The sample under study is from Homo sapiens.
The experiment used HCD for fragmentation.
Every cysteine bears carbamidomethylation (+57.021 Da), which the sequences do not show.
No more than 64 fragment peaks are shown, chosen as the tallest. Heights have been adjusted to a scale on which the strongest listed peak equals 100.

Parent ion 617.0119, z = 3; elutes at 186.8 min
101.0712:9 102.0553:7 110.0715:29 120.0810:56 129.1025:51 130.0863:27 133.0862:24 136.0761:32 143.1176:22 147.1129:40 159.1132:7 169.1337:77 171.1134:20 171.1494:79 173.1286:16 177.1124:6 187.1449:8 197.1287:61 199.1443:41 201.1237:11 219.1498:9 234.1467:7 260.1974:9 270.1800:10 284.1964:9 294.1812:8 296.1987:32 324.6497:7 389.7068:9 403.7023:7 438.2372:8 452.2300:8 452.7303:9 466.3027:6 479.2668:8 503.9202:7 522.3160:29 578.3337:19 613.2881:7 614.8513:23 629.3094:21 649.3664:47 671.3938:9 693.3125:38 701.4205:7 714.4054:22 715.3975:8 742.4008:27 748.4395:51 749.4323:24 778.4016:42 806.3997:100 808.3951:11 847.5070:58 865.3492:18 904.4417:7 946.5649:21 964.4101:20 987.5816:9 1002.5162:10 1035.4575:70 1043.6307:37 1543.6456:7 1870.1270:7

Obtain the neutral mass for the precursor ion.
1848.014 Da, calculated as (m/z − 1.00728) × 3.

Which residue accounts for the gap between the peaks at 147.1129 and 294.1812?
The gap comes to 147.0683. The residue that fits is phenylalanine (F), residue mass 147.0684.

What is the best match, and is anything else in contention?
NARM(ox)FGIPVVVAVNAFK
Match confidence: confident

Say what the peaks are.
y1 at 147.1129; y2 at 294.1812; y4 at 479.2668; y5 at 578.3337; y6 at 649.3664; y7 at 748.4395; y8 at 847.5070; y9 at 946.5649; y10 at 1043.6307; y10++ at 522.3160; b6 at 693.3125; b7 at 806.3997; b7++ at 403.7023; b8++ at 452.2300; b9 at 1002.5162; y1-H2O at 129.1025; y1-NH3 at 130.0863; b7-CH4SO at 742.4008; a7 at 778.4016; internal-VVA at 270.1800; internal-PVV at 296.1987; internal-PVVVA at 466.3027; F immonium at 120.0810; b8++ 13C at 452.7303

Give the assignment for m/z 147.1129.
It is y1 at m/z 147.1129: the last residue (K), charge 1+.